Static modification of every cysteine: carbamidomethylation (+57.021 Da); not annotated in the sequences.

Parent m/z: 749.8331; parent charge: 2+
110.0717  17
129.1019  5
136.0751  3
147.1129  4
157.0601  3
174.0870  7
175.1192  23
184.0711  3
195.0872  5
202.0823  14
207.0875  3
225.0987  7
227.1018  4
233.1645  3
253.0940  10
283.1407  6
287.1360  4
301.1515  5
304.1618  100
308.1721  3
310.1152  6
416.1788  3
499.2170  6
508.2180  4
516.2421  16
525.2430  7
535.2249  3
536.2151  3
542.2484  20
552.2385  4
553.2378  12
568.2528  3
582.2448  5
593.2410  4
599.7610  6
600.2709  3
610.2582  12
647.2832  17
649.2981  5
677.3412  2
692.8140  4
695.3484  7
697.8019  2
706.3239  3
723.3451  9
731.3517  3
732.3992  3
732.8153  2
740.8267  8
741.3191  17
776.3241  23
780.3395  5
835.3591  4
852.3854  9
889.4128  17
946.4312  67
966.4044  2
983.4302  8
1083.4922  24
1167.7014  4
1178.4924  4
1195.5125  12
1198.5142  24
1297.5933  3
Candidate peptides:
1) NSVDHGIEMPDER 99%
Mods: none
Chemical formula: C60H95N19O24S
Error: -0.1 ppm
Cleavages seen: 11 of 12
Protein match: Chemotaxis protein CheA (VC_2063, Q9KQD7)
Residues the ladder does not order: P10-D11
Peak assignments:
110.0717  17 "imm. H"
129.1019  5 "unknown"
136.0751  3 "unknown"
147.1129  4 "unknown"
157.0601  3 "unknown"
174.0870  7 "a2"
175.1192  23 "y1"
184.0711  3 "b2-H2O"
195.0872  5 "HG internal"
202.0823  14 "b2"
207.0875  3 "unknown"
225.0987  7 "DH-CO internal"
227.1018  4 "unknown"
233.1645  3 "unknown"
253.0940  10 "DH internal"
283.1407  6 "b3-H2O"
287.1360  4 "y2-NH3"
301.1515  5 "b3"
304.1618  100 "y2"
308.1721  3 "HGI internal"
310.1152  6 "DHG internal"
416.1788  3 "b4"
499.2170  6 "y4-NH3"
508.2180  4 "unknown"
516.2421  16 "y4"
525.2430  7 "a5"
535.2249  3 "b5-H2O"
536.2151  3 "b5-NH3"
542.2484  20 "y9²⁺"
552.2385  4 "unknown"
553.2378  12 "b5"
568.2528  3 "unknown"
582.2448  5 "unknown"
593.2410  4 "unknown"
599.7610  6 "y10²⁺"
600.2709  3 "unknown"
610.2582  12 "b6"
647.2832  17 "y5"
649.2981  5 "y11²⁺"
677.3412  2 "unknown"
692.8140  4 "y12²⁺"
695.3484  7 "a7"
697.8019  2 "unknown"
706.3239  3 "b7-NH3"
723.3451  9 "b7"
731.3517  3 "unknown"
732.3992  3 "unknown"
732.8153  2 "unknown"
740.8267  8 "p-H2O²⁺"
741.3191  17 "p-NH3²⁺"
776.3241  23 "y6"
780.3395  5 "unknown"
835.3591  4 "b8-NH3"
852.3854  9 "b8"
889.4128  17 "y7"
946.4312  67 "y8"
966.4044  2 "b9-NH3"
983.4302  8 "b9"
1083.4922  24 "y9"
1167.7014  4 "unknown"
1178.4924  4 "b11-NH3"
1195.5125  12 "b11"
1198.5142  24 "y10"
1297.5933  3 "y11"

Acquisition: Source species: Vibrio cholerae O1 biovar El Tor str. N16961. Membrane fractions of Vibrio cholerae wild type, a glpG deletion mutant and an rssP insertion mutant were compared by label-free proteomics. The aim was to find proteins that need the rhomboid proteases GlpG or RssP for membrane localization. Cells lysed by French Press, membranes pelleted by ultracentrifugation, SDS-PAGE gel cut into 10 bands, in-gel trypsin digestion, nanoLC-MS/MS on Orbitrap Fusion Lumos, data-dependent acquisition. Sample details: strain: N16961; material: membrane fraction; fraction: gel band 10. Digestion: trypsin. The experiment used Orbitrap Fusion Lumos as its mass spectrometer.